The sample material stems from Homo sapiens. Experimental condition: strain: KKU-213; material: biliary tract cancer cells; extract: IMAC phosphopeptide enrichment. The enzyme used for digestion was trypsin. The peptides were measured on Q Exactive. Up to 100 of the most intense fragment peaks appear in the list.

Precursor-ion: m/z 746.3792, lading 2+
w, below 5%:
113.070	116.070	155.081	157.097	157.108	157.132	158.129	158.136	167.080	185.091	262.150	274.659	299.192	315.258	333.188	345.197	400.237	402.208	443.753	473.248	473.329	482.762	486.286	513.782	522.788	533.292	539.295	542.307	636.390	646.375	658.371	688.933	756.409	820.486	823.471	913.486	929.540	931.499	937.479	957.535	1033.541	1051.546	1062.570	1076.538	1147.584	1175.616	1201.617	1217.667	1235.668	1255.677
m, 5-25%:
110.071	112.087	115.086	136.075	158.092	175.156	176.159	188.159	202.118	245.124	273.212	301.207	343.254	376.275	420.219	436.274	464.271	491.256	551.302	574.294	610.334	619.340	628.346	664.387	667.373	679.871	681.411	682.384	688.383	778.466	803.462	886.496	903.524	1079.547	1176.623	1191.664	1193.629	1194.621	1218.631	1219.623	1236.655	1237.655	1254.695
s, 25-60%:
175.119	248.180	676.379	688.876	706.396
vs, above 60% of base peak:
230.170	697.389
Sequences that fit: {"[+229.1629]-AYSIRT[+79.9663]ASASR": "very likely, 95%"}
PTMs: a TMT 6/10/11-plex tag on the N-terminus and phosphorylation on T6
Calculated mass: 1490.7445 Da
Error: -0.5 ppm
Backbone bonds with an ion: 10 of 10
Source protein: Keratin, type II cytoskeletal 7 (KRT7, P08729)
Measured neutral mass: 1490.744 Da
Annotated peaks:
230.17 intact tag
697.39 precursor-H3PO4++
175.12 y_1
551.30 b_3
273.21 a_1
301.21 b_1
491.26 y_5
112.09 imm. R-NH3
464.27 b_2
158.09 y_1-NH3
574.29 y_6-H3PO4
664.39 b_4
136.08 imm. Y
903.52 b_6-H3PO4
610.33 b_10-H3PO4++
245.12 y_2-NH3
420.22 y_4
803.46 b_5-NH3
436.27 a_2
473.25 y_5-H2O
333.19 y_3
636.39 a_4
157.11 y_1-H2O
533.29 b_3-H2O
646.38 b_4-H2O
402.21 y_4-H2O
262.15 y_2
820.49 b_5